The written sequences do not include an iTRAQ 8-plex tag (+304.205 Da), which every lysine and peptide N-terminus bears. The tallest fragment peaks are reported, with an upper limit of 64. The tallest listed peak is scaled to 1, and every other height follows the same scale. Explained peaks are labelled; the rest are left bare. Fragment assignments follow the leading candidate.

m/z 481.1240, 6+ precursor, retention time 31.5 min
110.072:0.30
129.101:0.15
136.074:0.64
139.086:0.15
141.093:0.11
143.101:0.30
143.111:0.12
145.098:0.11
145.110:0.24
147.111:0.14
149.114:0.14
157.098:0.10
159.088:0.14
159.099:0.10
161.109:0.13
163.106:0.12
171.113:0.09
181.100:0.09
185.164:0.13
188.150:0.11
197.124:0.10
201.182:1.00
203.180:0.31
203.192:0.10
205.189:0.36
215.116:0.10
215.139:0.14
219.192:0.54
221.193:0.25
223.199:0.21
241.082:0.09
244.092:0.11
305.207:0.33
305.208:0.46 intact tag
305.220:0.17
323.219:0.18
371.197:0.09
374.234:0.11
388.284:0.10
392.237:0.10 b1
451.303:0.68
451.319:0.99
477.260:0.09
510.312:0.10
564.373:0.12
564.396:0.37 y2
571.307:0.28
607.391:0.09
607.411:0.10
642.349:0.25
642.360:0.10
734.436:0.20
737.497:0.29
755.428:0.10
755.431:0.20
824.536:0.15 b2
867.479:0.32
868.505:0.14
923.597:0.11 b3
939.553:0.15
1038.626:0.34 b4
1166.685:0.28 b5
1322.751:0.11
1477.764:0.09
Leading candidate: SKVDQIQEIVTGNPTVIK
How sure: 90%
PTMs: only the fixed ones
Monoisotopic mass: 2880.7052 Da
Precursor error: -1.7 ppm
Matched intensity: 13%
Backbone bonds with an ion: 6 of 17
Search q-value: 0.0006
Protein: IQ motif containing GTPase activating protein 1 (IQGAP1, A0ABI7Y4J9)
Order not fixed by the main ion series: I6-V16, I17-K18

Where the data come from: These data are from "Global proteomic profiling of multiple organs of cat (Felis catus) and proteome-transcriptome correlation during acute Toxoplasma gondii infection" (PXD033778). The sample was prepared from Felis catus. Sample details: time: 7 days post-infection. Enzymatic digestion was performed using trypsin. Spectra from TripleTOF 5600.